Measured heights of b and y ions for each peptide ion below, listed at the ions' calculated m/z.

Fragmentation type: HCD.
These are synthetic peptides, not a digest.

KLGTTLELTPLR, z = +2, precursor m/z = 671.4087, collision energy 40
175.119 44 y1
242.186 10 b2
288.203 4 y2
299.208 4 b3
385.256 22 y3
400.255 2 b4
486.303 16 y4
599.388 31 y5
728.430 31 y6
743.430 3 b7
841.514 25 y7
942.562 29 y8
1043.609 13 y9
1100.631 100 y10
1213.715 42 y11

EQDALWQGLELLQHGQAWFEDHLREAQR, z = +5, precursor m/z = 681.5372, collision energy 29
175.119 4 y1
258.108 5 b2
373.135 2 b3
374.215 1 y3
434.218 2 y10^3
444.173 14 b4
455.254 26 y7^2
496.244 2 y11^3
503.257 1 y4
512.768 5 y8^2
519.923 1 y12^3
557.257 39 b5
577.289 6 y9^2
627.303 15 y15^3
650.823 13 y10^2
669.989 7 y16^3
707.684 27 y17^3
743.336 13 b6
743.863 8 y11^2
745.379 43 y18^3
779.381 9 y12^2
788.393 65 y19^3
826.088 16 y20^3
831.418 1 b14^2
843.411 4 y13^2
845.095 100 y21^3
871.394 2 b7
871.922 19 y14^2
887.781 11 y22^3
909.501 2 y7
928.416 11 b8
940.451 16 y15^2
949.807 3 y23^3
1004.480 7 y16^2
1061.022 3 y17^2
1117.564 1 y18^2
1170.543 1 b10

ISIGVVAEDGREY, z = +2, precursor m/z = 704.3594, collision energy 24
182.081 4 y1
201.123 23 b2
311.124 2 y2
314.207 3 b3
371.229 20 b4
467.225 2 y3
469.714 2 y8^2
470.297 28 b5
519.249 2 y9^2
524.246 15 y4
547.759 1 y10^2
549.301 2 b11^2
569.366 12 b6
604.301 32 y11^2
613.822 7 b12^2
639.273 19 y5
640.403 4 b7
647.817 5 y12^2
768.316 34 y6
769.445 1 b8
839.353 87 y7
884.472 2 b9
938.421 100 y8
1037.490 14 y9
1094.511 48 y10
1097.595 3 b11
1207.595 10 y11
1226.638 1 b12
1294.627 7 y12

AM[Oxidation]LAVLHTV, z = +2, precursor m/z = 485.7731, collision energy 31
110.071 36 H immonium
118.086 19 y1
219.080 100 b2
219.134 20 y2
332.164 35 b3
356.193 64 y3
403.201 6 b4
450.255 5 y8^2
469.277 27 y4
502.269 4 b5
568.345 23 y5
639.382 52 y6
752.466 69 y7

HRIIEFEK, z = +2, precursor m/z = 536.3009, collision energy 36
147.113 65 y1
260.671 8 b4^2
276.155 18 y2
294.167 20 b2
325.193 35 b5^2
389.721 2 y6^2
398.727 25 b6^2
407.251 9 b3
423.224 14 y3
463.248 11 b7^2
520.335 18 b4
552.266 7 y4
649.378 100 b5
665.350 2 y5
778.435 8 y6
796.446 45 b6
925.489 47 b7
934.536 5 y7

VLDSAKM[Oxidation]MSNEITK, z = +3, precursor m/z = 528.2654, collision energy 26
147.113 3 y1
213.160 13 b2
248.160 3 y2
328.187 1 b3
486.256 1 b5
549.270 1 y9^2
584.789 4 y10^2
604.330 1 y5
628.305 11 y11^2
685.818 100 y12^2
691.362 6 y6
742.360 29 y13^2
822.403 3 y7
969.438 4 y8

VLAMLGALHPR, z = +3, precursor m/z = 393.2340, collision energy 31
175.119 6 y1
205.119 3 y3^2
213.160 20 b2
261.661 2 y4^2
272.172 29 y2
284.197 3 b3
297.180 4 y5^2
325.690 15 y6^2
382.232 20 y7^2
409.231 20 y3
415.237 1 b4
447.753 6 y8^2
483.271 5 y9^2
522.315 17 y4
593.352 14 y5
650.373 100 y6
763.457 58 y7
894.498 7 y8
965.535 3 y9

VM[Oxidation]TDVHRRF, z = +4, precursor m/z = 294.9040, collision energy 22
166.086 26 y1
238.810 58 y5^3
239.648 6 y3^2
247.111 10 b2
308.177 74 y4^2
310.835 13 y7^3
357.712 49 y5^2
415.225 100 y6^2
428.211 7 b7^2
463.186 10 b4
465.749 32 y7^2

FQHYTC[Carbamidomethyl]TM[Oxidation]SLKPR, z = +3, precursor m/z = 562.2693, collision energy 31
175.119 12 y1
272.172 41 y2
276.134 27 b2
300.695 12 y5^2
374.213 5 y6^2
400.267 33 y3
413.193 38 b3
424.737 4 y7^2
469.695 3 b7^2
504.752 16 y8^2
513.351 23 y4
555.276 27 y9^2
600.383 58 y5
636.807 49 y10^2
677.304 10 b5
705.337 100 y11^2
747.418 15 y6
848.466 14 y7
1008.497 8 y8
1109.544 20 y9

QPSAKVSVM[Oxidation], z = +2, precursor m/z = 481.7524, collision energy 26
166.053 100 y1
265.122 18 y2
352.154 7 y3
369.197 7 y7^2
384.188 2 b4
417.723 5 y8^2
451.222 7 y4
579.317 16 y5
650.354 7 y6
737.386 26 y7
797.452 1 b8